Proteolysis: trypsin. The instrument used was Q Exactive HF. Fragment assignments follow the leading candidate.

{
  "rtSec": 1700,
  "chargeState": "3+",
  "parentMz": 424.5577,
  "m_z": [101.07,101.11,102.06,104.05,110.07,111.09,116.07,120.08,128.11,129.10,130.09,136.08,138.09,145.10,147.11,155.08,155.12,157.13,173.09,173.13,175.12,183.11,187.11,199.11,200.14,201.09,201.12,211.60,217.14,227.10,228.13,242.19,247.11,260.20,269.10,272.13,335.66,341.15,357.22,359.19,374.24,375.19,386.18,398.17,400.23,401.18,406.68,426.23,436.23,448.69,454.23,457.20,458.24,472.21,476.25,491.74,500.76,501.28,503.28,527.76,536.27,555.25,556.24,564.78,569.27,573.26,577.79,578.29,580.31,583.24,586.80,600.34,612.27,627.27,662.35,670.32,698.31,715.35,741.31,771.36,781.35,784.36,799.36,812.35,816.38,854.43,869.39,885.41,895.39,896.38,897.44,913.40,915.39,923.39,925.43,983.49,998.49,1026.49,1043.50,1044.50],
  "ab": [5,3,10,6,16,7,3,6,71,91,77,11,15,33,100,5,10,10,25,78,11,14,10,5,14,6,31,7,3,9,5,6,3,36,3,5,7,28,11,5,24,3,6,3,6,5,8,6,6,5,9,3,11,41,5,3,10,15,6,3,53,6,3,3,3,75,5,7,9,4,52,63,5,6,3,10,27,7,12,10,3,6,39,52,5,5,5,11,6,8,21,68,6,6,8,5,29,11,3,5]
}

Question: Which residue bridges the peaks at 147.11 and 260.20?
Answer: The gap equals 113.09 and corresponds to leucine or isoleucine (L/I), which has a residue mass of 113.08.

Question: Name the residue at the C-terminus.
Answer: It is lysine (K).

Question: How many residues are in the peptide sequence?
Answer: Number of residues: 11.

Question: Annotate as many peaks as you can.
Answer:
| m/z | ion |
|---|---|
| 147.11 | y1 |
| 260.20 | y2 |
| 374.24 | y3 |
| 503.28 | y4 |
| 600.34 | y5 |
| 436.23 | y7²⁺ |
| 500.76 | y8²⁺ |
| 536.27 | y9²⁺ |
| 586.80 | y10²⁺ |
| 201.12 | b2 |
| 129.10 | y1-H2O |
| 130.09 | y1-NH3 |
| 242.19 | y2-H2O |
| 983.49 | y8-NH3 |
| 527.76 | y9-NH3²⁺ |
| 577.79 | y10-H2O²⁺ |
| 578.29 | y10-NH3²⁺ |
| 183.11 | b2-H2O |
| 173.13 | a2 |
| 341.15 | PEN internal |
| 401.18 | ERD internal |
| 454.23 | PENL internal |
| 458.24 | TAER internal |
| 472.21 | AERD internal |
| 101.11 | immonium K |
| 102.06 | immonium E |

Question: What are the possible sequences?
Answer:
1) VTAERDPENLK - secure, 99%

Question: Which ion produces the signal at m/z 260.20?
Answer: m/z: 260.20 | Ion: y2 | Description: the last 2 residues (LK), charge 1+

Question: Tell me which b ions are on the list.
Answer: b2.

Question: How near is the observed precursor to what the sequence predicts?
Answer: The calculated m/z is 424.5579, so the error is -0.4 ppm.